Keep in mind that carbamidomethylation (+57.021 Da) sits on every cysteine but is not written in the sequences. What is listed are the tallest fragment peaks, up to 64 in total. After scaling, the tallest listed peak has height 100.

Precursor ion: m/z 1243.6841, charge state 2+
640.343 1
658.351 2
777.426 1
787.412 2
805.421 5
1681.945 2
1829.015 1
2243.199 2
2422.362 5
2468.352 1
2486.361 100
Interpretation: GGPSVFIFPPNIKDVLM[Oxidation]ISLTPK 0.50 or GGPSVFIFP[Oxidation]PNIKDVLMISLTPK 0.05 or GGPSVFIFPP[Oxidation]NIKDVLMISLTPK 0.05
Localization is not certain.
Identified fragments under the best match:
640.343 1 = b7-H2O
658.351 2 = b7
777.426 1 = a8
787.412 2 = b8-H2O
805.421 5 = b8
1681.945 2 = ?
1829.015 1 = y16
2243.199 2 = b21
2422.362 5 = ?
2468.352 1 = ?
2486.361 100 = parent

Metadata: Organism(s): Rattus norvegicus. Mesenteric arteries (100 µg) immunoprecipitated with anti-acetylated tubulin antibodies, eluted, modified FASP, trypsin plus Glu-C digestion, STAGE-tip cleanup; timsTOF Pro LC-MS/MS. Sample conditions: material: mesenteric artery; extract: anti-acetylated tubulin immunoprecipitation, trypsin and Glu-C digest. Digestion enzyme: trypsin. The instrument in this experiment was timsTOF Pro. These are deconvoluted peaks, so an ion of higher charge, the precursor included, can appear at its 1+ m/z.